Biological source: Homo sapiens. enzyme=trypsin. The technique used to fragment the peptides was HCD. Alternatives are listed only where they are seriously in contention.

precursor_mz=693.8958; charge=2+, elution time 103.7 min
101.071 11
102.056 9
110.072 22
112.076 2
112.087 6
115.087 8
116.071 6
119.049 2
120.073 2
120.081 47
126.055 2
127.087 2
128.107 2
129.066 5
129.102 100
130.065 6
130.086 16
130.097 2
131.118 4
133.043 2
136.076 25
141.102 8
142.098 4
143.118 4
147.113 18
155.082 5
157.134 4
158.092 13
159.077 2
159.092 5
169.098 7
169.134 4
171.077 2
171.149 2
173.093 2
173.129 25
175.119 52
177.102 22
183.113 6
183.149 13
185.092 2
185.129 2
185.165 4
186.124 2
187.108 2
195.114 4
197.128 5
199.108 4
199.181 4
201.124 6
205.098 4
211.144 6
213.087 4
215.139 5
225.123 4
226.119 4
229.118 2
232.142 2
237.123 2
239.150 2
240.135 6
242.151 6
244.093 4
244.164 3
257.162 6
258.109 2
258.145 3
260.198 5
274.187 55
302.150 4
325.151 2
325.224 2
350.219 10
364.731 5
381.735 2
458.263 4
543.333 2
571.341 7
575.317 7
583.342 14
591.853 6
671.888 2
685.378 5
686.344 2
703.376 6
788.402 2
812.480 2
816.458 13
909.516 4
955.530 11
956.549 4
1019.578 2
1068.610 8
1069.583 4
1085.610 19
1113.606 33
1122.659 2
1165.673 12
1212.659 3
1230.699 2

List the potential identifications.
GFPLRLQATEVR
Estimated confidence: 99%

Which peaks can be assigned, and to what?
101.071 = Q immonium; 102.056 = E immonium; 112.087 = R-NH3 immonium; 120.081 = F immonium; 158.092 = y1-NH3; 175.119 = y1; 177.102 = a2; 205.098 = b2; 257.162 = y2-NH3; 274.187 = y2; 302.150 = b3; 543.333 = y9^2; 571.341 = b5; 575.317 = y5; 583.342 = y10-NH3^2; 591.853 = y10^2; 685.378 = precursor-NH3^2; 686.344 = y6-NH3; 703.376 = y6; 812.480 = b7; 816.458 = y7; 955.530 = y8-NH3; 1068.610 = y9-NH3; 1085.610 = a10; 1113.606 = b10; 1165.673 = y10-NH3